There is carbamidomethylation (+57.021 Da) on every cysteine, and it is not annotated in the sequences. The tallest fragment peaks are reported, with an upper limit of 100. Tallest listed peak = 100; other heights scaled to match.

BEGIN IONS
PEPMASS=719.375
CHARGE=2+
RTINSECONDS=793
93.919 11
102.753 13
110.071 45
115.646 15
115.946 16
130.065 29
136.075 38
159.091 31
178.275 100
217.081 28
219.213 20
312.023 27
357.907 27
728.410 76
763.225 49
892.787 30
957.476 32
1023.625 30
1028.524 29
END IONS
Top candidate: VGGPVAGGDPNQTIR, toss-up
Labelled peaks: 728.410: y6, 957.476: y9, 1028.524: y10

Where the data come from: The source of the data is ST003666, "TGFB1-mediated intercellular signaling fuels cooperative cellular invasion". Species of origin: Homo sapiens. Digestion protease: trypsin. Acquired on Thermo Orbitrap Fusion Lumos Tribrid with HCD.